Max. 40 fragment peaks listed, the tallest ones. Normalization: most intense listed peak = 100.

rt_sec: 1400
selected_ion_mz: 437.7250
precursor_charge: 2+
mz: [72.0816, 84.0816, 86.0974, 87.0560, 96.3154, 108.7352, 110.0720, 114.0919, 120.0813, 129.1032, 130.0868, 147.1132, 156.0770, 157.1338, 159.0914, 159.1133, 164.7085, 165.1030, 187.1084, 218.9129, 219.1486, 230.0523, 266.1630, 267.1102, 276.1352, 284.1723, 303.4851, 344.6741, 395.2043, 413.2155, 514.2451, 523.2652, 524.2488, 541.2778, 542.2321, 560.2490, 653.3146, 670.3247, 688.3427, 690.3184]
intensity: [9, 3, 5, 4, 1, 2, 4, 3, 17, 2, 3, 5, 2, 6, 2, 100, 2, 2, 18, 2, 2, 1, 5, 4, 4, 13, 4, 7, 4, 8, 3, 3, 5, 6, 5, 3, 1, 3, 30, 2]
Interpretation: SVFQEHK
Est. probability: 99%
Precursor mass error: +1.1 ppm | Bond coverage: 5 of 6 | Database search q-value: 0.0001 | Protein: UDP-glucose 4-epimerase (Gale, Q9W0P5) | Protein positions: 76-82 | Taxon: Drosophila melanogaster | Measured neutral mass: 873.435 Da | Stretches of unproven order: S1-V2
Marked peaks:
159.1133	a2
688.3427	y5
187.1084	b2
120.0813	imm(F)
284.1723	y2
72.0816	imm(V)
413.2155	y3
344.6741	y5^2+
541.2778	y4
266.1630	y2-H2O
147.1132	y1
524.2488	y4-NH3
110.0720	imm(H)
267.1102	int(EH)
395.2043	y3-H2O
276.1352	int(FQ)
130.0868	y1-NH3
523.2652	y4-H2O
84.0816	imm(K-NH3)
129.1032	y1-H2O

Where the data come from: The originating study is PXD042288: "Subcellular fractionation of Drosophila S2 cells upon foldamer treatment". Taxonomy: Drosophila melanogaster. Conditions of this sample: material: cultured cells; medium: Schneider's Drosophila medium; time: 48 h. The peptides result from digestion with trypsin. Run on Q Exactive HF, fragmented with HCD.